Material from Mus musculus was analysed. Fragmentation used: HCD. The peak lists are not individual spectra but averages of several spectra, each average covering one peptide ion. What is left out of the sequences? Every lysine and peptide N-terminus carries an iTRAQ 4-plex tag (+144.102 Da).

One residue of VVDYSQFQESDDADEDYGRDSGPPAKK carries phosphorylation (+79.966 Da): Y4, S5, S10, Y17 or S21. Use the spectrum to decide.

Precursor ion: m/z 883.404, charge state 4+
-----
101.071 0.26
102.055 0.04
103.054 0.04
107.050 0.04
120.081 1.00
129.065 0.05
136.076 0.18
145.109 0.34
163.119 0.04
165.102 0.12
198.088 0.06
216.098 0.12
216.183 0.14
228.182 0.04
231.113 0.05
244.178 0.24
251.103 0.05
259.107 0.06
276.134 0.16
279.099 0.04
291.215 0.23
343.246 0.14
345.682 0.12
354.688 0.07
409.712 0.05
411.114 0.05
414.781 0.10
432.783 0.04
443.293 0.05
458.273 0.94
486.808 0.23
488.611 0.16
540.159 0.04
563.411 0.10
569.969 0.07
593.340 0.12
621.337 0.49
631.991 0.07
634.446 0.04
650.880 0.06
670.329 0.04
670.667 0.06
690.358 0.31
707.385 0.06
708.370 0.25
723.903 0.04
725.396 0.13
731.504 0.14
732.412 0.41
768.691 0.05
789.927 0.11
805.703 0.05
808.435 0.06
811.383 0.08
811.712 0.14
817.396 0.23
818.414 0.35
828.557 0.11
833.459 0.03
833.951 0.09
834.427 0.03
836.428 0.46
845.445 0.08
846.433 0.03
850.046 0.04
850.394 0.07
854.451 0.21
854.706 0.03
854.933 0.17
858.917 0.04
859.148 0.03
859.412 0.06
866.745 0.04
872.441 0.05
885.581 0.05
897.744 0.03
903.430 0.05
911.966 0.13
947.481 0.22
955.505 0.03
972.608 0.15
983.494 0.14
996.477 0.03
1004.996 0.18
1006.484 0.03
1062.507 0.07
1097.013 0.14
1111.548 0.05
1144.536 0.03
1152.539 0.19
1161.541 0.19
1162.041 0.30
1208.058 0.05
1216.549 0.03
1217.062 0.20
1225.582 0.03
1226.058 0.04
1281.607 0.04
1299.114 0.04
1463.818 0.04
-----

It is on S10, making the peptide VVDYSQFQES[Phospho]DDADEDYGRDSGPPAKK. Modification at S10 explains b5 at 708.370, b6 at 836.428 and b7 at 983.494; modification at S5 does not. Putting the modification on S10 matches b4 at 621.337, b5 at 708.370 and b6 at 836.428; putting it on Y4 does not. The ions y11++ at 732.412, y13++ at 854.451 and y15++ at 947.481 fit S10 and not Y17.

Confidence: confident
Annotation: y1 (291.215), y2 (563.411), y3 (634.446), y4 (731.504), y5 (828.557), y5++ (414.781), y6 (885.581), y6++ (443.293), y7 (972.608), y7++ (486.808), y10++ (650.880), y11 (1463.818), y11++ (732.412), y11+++ (488.611), y12++ (789.927), y13++ (854.451), y13+++ (569.969), y14++ (911.966), y15++ (947.481), y15+++ (631.991), y16++ (1004.996), y16+++ (670.329), y17++ (1062.507), y20+++ (850.046), b1 (244.178), b2 (343.246), b3 (458.273), b4 (621.337), b5 (708.370), b6 (836.428), b7 (983.494), b8 (1111.548), y11-NH3++ (723.903), y13-H2O++ (845.445), y16-NH3++ (996.477), y18-H3PO4++ (1097.013), y19-H3PO4++ (1161.541), y20-H3PO4++ (1225.582), y21-H3PO4++ (1299.114), b5-H2O (690.358), b6-H2O (818.414), a1 (216.183), a4 (593.340), a6 (808.435), a7 (955.505), prec-H3PO4++++ (858.917), internal SQ-H2O (198.088), internal SQ (216.098), internal YS (251.103), internal QF (276.134), internal DY (279.099), imm Q (101.071), imm E (102.055), imm F (120.081), imm Y (136.076), tag ion (145.109), y16+++ isotope (670.667), y20+++ isotope (850.394), y19-H3PO4++ isotope (1162.041)